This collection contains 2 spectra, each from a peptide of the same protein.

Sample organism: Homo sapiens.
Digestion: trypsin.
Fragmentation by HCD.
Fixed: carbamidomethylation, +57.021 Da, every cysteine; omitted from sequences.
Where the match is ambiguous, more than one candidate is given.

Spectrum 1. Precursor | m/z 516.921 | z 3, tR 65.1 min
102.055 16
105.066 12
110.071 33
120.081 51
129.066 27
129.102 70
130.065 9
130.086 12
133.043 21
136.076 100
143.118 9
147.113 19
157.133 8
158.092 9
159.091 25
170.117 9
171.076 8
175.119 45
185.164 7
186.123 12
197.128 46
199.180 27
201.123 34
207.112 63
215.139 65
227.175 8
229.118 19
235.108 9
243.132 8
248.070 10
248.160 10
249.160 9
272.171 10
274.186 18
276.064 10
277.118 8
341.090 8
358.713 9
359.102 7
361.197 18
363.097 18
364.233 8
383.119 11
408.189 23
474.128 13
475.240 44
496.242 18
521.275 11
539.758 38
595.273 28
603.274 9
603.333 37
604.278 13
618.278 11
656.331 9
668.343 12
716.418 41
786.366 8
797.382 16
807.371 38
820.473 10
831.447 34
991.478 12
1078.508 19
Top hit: EIVESCDLKNWR
Confidence: almost certain
Fragment matches: y1 +R = 175.119; y2 +W = 361.197; y3 +N = 475.240; y4 +K = 603.333; y5 +L = 716.418; y5++ = 358.713; y6 +D = 831.447; y7 +C = 991.478; y7++ = 496.242; y8 +S = 1078.508; y8++ = 539.758; y9++ +E = 604.278; b2 +EI = 243.132; y1-NH3 = 158.092; y9-H2O++ = 595.273; a1 = 102.055; a2 = 215.139; int(SCD) = 363.097; imm C(cam) = 133.043; imm W = 159.091

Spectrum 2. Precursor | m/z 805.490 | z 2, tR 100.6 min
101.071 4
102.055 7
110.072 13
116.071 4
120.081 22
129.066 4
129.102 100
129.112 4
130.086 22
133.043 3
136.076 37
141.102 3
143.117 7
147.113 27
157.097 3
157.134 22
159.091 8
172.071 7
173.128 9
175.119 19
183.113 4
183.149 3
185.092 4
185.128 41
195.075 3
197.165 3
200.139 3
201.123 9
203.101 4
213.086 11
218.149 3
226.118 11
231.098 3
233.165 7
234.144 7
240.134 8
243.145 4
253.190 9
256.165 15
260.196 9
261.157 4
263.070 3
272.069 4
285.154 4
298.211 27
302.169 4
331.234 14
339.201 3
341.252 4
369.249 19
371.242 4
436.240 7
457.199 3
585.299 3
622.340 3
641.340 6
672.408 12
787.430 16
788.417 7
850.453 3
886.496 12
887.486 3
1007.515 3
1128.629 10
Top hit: IALALNKVDGANVALK
Confidence: almost certain
Fragment matches: y1 +K = 147.113; y2 +L = 260.196; y3 +A = 331.234; y7 = 672.408; y8 +D = 787.430; y9 +V = 886.496; y11 +NK = 1128.629; b2 +IA = 185.128; b3 +L = 298.211; b4 +A = 369.249; y1-H2O = 129.102; y1-NH3 = 130.086; a2 = 157.134; a4 = 341.252; int(ALA) = 256.165; int(ANV) = 285.154

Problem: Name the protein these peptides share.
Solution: Protein transport protein Sec31A (SEC31A, O94979).

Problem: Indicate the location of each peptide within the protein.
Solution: IALALNKVDGANVALK (504-519), EIVESCDLKNWR (639-650).

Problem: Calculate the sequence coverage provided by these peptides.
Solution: In residues: 28 of 1220, or 2%.